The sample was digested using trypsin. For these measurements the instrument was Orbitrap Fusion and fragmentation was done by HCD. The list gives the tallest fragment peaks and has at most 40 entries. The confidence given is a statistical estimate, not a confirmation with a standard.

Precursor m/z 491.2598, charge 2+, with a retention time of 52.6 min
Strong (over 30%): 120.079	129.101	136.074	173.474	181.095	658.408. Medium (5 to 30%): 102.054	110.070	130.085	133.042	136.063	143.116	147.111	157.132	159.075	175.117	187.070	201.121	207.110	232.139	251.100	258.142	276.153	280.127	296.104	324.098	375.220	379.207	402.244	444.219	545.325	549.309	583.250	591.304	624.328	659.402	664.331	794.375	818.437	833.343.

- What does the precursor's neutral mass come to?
  By the relation M = (m/z − 1.00728) × 2, M is 980.505 Da.

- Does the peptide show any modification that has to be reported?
  Yep: carbamidomethylation on C2.

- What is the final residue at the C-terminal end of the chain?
  Lysine, symbol K.

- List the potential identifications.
  * YC[+57.0215]LGIVEK (confidence 0.99)

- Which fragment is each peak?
  102.054 is imm. E, 129.101 is y(1)-18, 130.085 is y(1)-17, 133.042 is imm. C(cam), 136.074 is imm. Y, 147.111 is y(1), 258.142 is y(2)-18, 276.153 is y(2), 296.104 is a(2), 324.098 is b(2), 375.220 is y(3), 545.325 is y(5), 658.408 is y(6), 818.437 is y(7)

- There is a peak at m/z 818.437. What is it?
  Peak m/z 818.437 -> y(7): the last 7 residues (CLGIVEK), charge 1+.